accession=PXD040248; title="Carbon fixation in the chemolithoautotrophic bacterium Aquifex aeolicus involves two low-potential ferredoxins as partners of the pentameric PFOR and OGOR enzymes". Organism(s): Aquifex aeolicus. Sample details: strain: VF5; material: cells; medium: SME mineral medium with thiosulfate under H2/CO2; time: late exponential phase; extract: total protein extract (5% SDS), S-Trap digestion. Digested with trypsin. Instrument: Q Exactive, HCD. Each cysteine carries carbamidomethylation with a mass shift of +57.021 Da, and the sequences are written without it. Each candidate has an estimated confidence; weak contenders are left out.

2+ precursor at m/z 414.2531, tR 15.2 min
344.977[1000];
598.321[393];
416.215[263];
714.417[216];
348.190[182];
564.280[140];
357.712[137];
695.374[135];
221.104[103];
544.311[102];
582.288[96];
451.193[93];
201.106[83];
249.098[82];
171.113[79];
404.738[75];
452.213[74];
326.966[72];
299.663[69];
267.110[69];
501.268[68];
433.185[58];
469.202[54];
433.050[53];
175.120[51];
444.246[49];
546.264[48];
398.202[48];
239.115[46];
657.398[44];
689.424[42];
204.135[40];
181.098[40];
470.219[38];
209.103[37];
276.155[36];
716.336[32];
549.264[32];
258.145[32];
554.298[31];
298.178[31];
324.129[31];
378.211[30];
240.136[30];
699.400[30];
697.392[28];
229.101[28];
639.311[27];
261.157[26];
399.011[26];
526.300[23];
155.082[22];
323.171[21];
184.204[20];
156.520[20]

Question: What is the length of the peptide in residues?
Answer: Number of residues: 8.

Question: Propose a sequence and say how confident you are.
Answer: IGIKPGDK (0.98)

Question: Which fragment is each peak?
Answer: b2 (171.113), y7 2+ (357.712), y4-H2O (398.202), y4 (416.215), y5-H2O (526.300), y5 (544.311), y6 (657.398), y7-NH3 (697.392), y7 (714.417)
Apparently also in the isolation window: MPPGPAEK (2+), giving b2 (229.101), y2 (276.155), y4 (444.246), y5 (501.268), y6 (598.321), y7 (695.374)